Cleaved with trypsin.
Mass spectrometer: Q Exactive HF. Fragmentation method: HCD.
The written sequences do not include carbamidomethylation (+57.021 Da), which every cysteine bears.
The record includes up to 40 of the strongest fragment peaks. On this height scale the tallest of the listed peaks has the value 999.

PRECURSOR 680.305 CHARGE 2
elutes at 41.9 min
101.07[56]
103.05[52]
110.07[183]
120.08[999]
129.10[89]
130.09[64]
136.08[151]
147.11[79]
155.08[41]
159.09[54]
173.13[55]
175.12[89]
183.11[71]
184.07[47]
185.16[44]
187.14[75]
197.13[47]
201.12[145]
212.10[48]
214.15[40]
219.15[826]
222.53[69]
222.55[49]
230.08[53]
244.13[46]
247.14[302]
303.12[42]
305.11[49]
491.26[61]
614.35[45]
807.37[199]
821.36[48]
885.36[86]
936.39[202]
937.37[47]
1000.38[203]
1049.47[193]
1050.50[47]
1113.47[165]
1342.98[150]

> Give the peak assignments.
120.08  imm(F)
129.10  y1-H2O
130.09  y1-NH3
147.11  y1
159.09  imm(W)
219.15  a2
247.14  b2
491.26  y4
821.36  y7-CH4SO
885.36  y7
936.39  y8-CH4SO
1000.38  y8
1049.47  y9-CH4SO
1113.47  y9

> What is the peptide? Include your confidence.
1) FVIDSCM[+15.9949]WASK (firm, 99%)

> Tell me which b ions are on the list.
b2.